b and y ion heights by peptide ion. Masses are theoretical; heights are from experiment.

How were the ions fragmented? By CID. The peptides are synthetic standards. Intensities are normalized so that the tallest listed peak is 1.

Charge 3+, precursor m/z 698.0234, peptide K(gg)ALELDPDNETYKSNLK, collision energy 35
1308.643 0.050 (y11), 1096.563 0.030 (y9), 996.500 0.050 (b8), 982.520 0.030 (y8)
973.479 0.040 (b16++), 925.463 0.070 (y16++), 916.937 0.020 (b15++), 889.944 0.350 (y15++)
881.473 0.040 (b7), 859.915 0.010 (b14++), 853.478 0.070 (y7), 833.402 0.190 (y14++)
784.420 0.350 (b6), 768.881 0.160 (y13++), 752.430 0.060 (y6), 712.339 0.100 (y12++)
670.820 0.050 (b11++), 669.393 0.070 (b5), 654.825 1.000 (y11++), 620.296 0.030 (b10++)
606.299 0.020 (y10++), 589.367 0.050 (y5), 556.309 0.090 (b4), 555.775 0.010 (b9++)
548.785 0.230 (y9++), 461.272 0.070 (y4), 427.266 0.160 (b3), 314.182 0.090 (b2)
295.187 0.010 (y5++), 260.197 0.010 (y2)

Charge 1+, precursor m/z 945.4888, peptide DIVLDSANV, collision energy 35
830.462 0.070 (y8), 828.410 0.820 (b8), 717.378 0.180 (y7), 714.367 1.000 (b7)
643.330 0.310 (b6), 618.309 0.450 (y6), 556.298 0.160 (b5), 505.225 0.120 (y5)
441.271 0.080 (b4), 390.198 0.010 (y4), 328.187 0.120 (b3)

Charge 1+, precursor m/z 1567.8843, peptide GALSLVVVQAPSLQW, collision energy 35
1439.826 0.010 (y13), 1363.794 0.770 (b14), 1326.742 0.020 (y12), 1239.710 0.020 (y11)
1235.736 0.580 (b13), 1126.625 0.030 (y10), 1122.652 0.050 (b12), 1035.620 0.050 (b11)
1027.557 0.090 (y9), 938.567 1.000 (b10), 928.489 0.170 (y8), 867.530 0.130 (b9)
829.420 0.270 (y7), 739.471 0.130 (b8), 701.362 0.240 (y6), 640.403 0.080 (b7)
630.325 0.240 (y5), 541.334 0.020 (b6)

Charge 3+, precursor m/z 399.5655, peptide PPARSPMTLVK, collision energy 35
951.508 0.020 (b9), 550.318 1.000 (y10++), 525.792 0.110 (b10++), 501.792 0.050 (y9++)
476.258 0.150 (b9++), 460.313 0.020 (y4), 419.716 0.040 (b8++), 388.223 0.010 (y7++)
369.192 0.030 (b7++), 255.145 0.010 (b5++), 246.181 0.010 (y2), 147.113 0.040 (y1)

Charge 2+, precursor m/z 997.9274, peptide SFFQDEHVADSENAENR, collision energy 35
1820.736 0.020 (b16), 1706.693 0.070 (b15), 1613.679 0.010 (y14), 1577.650 0.020 (b14)
1506.613 0.040 (b13), 1485.620 0.090 (y13), 1392.570 0.080 (b12), 1370.593 0.170 (y12)
1263.528 0.030 (b11), 1241.551 0.330 (y11), 1176.496 0.460 (b10), 1104.492 0.360 (y10)
1061.469 0.160 (b9), 1005.423 0.380 (y9), 990.432 0.330 (b8), 954.411 0.140 (y16++)
934.386 0.390 (y8), 891.363 0.320 (b7), 880.877 0.280 (y15++), 819.359 1.000 (y7)
807.343 0.050 (y14++), 789.329 0.010 (b14++), 754.304 0.030 (b6), 743.314 0.020 (y13++)
732.327 0.070 (y6), 685.800 0.030 (y12++), 625.262 0.050 (b5), 621.279 0.010 (y11++)
603.284 0.210 (y5), 588.751 0.010 (b10++), 510.235 0.010 (b4), 489.242 0.050 (y4)
418.204 0.030 (y3), 382.176 0.010 (b3), 289.162 0.030 (y2)

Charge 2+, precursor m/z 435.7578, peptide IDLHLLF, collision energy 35
757.424 0.174 (y6), 705.429 1.000 (b6), 642.397 0.217 (y5), 592.345 0.217 (b5)
392.254 0.348 (y3), 379.216 0.391 (y6++), 353.218 0.261 (b6++), 296.676 0.043 (b5++)
279.170 0.174 (y2), 229.118 0.174 (b2), 166.086 0.609 (y1)

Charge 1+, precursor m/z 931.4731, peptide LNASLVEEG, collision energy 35
856.441 1.000 (b8), 727.398 0.380 (b7), 704.346 0.090 (y7), 633.309 0.060 (y6)
598.356 0.400 (b6), 546.277 0.050 (y5), 499.287 0.140 (b5), 433.193 0.030 (y4)
386.203 0.020 (b4)

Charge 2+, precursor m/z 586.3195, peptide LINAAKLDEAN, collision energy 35
1039.578 0.660 (b10), 968.541 0.170 (b9), 945.464 0.640 (y9), 839.499 0.080 (b8)
831.421 0.190 (y8), 760.384 0.200 (y7), 724.472 0.120 (b7), 689.346 0.150 (y6)
611.388 0.100 (b6), 561.251 0.100 (y5), 529.777 0.160 (y10++), 520.293 1.000 (b10++)
484.774 0.080 (b9++), 483.293 0.200 (b5), 473.235 0.080 (y9++), 448.167 0.050 (y4)
416.214 0.030 (y8++), 412.255 0.190 (b4), 345.177 0.040 (y6++), 341.218 0.130 (b3)
227.175 0.180 (b2), 204.098 0.020 (y2)

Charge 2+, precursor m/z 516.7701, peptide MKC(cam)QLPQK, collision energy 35
901.492 0.060 (y7), 886.427 0.120 (b7), 773.397 1.000 (y6), 758.369 0.030 (b6)
661.316 0.240 (b5), 613.367 0.140 (y5), 548.232 0.030 (b4), 485.308 0.180 (y4)
451.250 0.260 (y7++), 443.717 0.010 (b7++), 420.173 0.100 (b3), 387.202 0.020 (y6++)
372.224 0.410 (y3), 275.171 0.020 (y2), 260.143 0.150 (b2), 243.158 0.030 (y4++)